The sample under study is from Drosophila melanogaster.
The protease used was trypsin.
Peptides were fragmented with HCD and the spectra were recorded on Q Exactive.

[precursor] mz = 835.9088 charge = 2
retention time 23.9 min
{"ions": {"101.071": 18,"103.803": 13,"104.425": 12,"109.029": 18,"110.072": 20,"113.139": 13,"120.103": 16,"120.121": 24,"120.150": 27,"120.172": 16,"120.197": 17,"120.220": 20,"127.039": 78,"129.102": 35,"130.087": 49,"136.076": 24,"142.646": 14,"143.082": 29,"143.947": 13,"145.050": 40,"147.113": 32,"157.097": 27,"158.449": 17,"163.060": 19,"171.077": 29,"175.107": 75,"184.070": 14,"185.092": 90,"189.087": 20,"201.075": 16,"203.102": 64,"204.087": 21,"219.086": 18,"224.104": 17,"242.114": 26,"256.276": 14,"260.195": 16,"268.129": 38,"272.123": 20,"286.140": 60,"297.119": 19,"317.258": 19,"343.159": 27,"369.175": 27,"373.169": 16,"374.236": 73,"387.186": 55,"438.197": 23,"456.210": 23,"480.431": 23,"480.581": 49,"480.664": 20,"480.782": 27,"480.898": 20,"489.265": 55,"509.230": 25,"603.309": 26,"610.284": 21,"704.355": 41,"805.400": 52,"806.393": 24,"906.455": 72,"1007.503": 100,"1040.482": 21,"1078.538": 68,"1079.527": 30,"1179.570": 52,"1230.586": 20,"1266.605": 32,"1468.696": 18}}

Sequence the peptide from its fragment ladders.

From precursor m/z 835.9088 and charge 2+, the neutral mass comes to 1669.803 Da.

With water plus a proton (19.018) as the starting point, the y ladder from the C-terminus reads:
y1 147.113: +128.095 = K
y2 260.195: +113.082 = L/I
y3 374.236: +114.041 = N
y4 489.265: +115.029 = tentatively D
y5 603.309: +114.044 = N
y6 704.355: +101.046 = T
y7 805.400: +101.045 = T
y8 906.455: +101.055 = T
y9 1007.503: +101.048 = T
y10 1078.538: +71.035 = A
y11 1179.570: +101.032 = T
y12 1266.605: +87.035 = S
y14 1468.696: +202.091 = maybe A + M, or C + V, or T + T; order not shown
Last y ion to whole peptide (MH+): 202.11 = tentatively T + T

These singly charged ions give only part of the sequence: {202.11}{202.091}STATTTTN{115.029}NLK. I and L are not distinguished.

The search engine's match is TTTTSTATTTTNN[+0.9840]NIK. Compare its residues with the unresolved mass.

Gap 202.11 -> TT (202.095)
Gap 202.091 -> TT (202.095)
Gap 115.029 -> N[+0.9840] (115.027)
The peptide's calculated mass is 1669.801 Da.

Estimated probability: 85%
Also possible: TTTTSTATTTTNNN[+0.9840]IK, probability 15%
Peaks accounted for, assuming the first:
mz,ion
129.10,y1-H2O
130.09,y1-NH3
147.11,y1
171.08,TS-H2O internal
175.11,a2
185.09,b2-H2O
189.09,TS internal
203.10,b2
260.20,y2
286.14,b3-H2O
343.16,N[+0.9840]NI internal
374.24,y3
387.19,b4-H2O
489.27,y4
603.31,y5
704.36,y6
805.40,y7
906.46,y8
1007.50,y9
1078.54,y10
1179.57,y11
1266.61,y12
1468.70,y14